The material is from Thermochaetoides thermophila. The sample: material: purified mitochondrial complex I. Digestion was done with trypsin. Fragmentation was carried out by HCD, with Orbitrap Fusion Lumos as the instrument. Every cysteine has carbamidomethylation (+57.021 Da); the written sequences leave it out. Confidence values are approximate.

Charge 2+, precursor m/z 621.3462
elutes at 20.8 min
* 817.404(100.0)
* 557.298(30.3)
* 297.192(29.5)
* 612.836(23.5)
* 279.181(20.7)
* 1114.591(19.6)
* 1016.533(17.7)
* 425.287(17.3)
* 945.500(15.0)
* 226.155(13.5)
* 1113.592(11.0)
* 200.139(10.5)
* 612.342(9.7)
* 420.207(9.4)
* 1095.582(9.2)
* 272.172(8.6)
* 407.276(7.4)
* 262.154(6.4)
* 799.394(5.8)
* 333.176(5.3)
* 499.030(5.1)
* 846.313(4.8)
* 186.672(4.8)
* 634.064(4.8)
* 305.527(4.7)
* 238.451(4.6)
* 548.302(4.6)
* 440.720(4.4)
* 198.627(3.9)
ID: KPAKPATQSGEK - high, 99%
Monoisotopic mass: 1240.6776 Da; Mass error: +0.2 ppm; Matched intensity: 81%; Protein's organism: Chaetomium thermophilum; Cleavage: one end was not made by the enzyme; Order not shown by the fragments: P5-Q8, G10-E11
Assignments: 817.404 y8, 557.298 y11^2+, 297.192 b3, 612.836 p-17^2+, 279.181 b3-18, 1016.533 y10, 425.287 b4, 945.500 y9, 226.155 b2, 1113.592 y11, 200.139 int(AK), 612.342 p-18^2+, 420.207 y4, 1095.582 b11, 407.276 b4-18, 799.394 y8-18, 333.176 y3